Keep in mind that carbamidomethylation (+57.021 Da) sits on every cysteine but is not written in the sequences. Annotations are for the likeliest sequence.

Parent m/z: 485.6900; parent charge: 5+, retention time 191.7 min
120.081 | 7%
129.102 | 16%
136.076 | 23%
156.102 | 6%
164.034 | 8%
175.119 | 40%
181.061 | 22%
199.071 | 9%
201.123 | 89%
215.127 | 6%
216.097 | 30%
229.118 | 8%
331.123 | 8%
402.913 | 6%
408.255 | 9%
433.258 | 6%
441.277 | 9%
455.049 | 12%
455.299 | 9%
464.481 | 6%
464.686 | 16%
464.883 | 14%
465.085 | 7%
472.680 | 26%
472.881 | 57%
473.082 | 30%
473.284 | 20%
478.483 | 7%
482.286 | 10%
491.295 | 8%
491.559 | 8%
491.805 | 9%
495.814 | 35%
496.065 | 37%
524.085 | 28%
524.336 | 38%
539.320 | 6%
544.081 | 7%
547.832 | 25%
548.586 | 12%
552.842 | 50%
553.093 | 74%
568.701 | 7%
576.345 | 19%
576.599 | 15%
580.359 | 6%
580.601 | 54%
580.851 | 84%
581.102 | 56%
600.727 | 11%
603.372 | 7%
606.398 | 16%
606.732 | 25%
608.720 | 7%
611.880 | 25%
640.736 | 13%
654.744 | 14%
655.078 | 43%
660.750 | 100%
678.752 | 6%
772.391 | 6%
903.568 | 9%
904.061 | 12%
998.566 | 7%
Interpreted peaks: 175.119: y1 | 491.295: y7²⁺ | 547.832: y8²⁺ | 611.880: y9²⁺ | 408.255: y9³⁺ | 441.277: y10³⁺ | 568.701: y13³⁺ | 606.398: y14³⁺ | 660.750: y15³⁺ | 216.097: b2 | 331.123: b3 | 539.320: y8-NH3²⁺ | 603.372: y9-NH3²⁺ | 199.071: b2-NH3 | 433.258: internal YLR | 120.081: imm. F | 136.076: imm. Y | 606.732: y14³⁺+i
Possible peptides:
- SQDIYLRLLVKLYRFLARR selected as M+1 (confidence 90%)
Modifications: none; Backbone bonds with an ion: 10 of 18; Source protein: Large ribosomal subunit protein eL18 (RPL18, Q07020); Protein's organism: Homo sapiens

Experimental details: Source species: Homo sapiens. The sample: material: cells. Peptides were produced with trypsin as the protease. The spectra were recorded with HCD fragmentation.